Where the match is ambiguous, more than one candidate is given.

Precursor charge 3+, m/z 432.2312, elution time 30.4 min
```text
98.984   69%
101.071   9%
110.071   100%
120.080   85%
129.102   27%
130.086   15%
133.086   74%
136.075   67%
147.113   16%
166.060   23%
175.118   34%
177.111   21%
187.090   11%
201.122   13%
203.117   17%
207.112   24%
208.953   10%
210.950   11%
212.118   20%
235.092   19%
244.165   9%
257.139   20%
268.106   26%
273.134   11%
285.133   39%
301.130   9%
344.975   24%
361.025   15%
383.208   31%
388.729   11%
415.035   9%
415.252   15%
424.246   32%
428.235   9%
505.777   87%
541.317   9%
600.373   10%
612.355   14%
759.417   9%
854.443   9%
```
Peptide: FHYAFALNRR
Reliability: 90%
Formula: C61H87N19O13 | Monoisotopic mass: 1293.6731 Da | Precursor error: -1.0 ppm | Explained intensity: 53% | Cleavages seen: 5 of 9 | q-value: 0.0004 | Residues the ladder does not order: F5-R9
Peak identities: 175.12 -> y1 | 388.73 -> y6^2+ | 424.25 -> y7^2+ | 505.78 -> y8^2+ | 383.21 -> y9^3+ | 285.13 -> b2 | 428.24 -> y3-NH3 | 541.32 -> y4-NH3 | 612.36 -> y5-NH3 | 759.42 -> y6-NH3 | 257.14 -> a2 | 273.13 -> HY-CO internal | 301.13 -> HY internal | 110.07 -> imm H | 120.08 -> imm F | 136.08 -> imm Y

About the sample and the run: The sample material stems from Canis lupus familiaris. The sample: strain: MDCK; material: cells; genotype: FLAG-tagged ASK1 stable expression with tetracycline-inducible Scrib shRNA; extract: biotin switch, anti-FLAG immunoprecipitation of ASK1, trypsin digest. The sample was digested using trypsin. Which instrument? Q Exactive.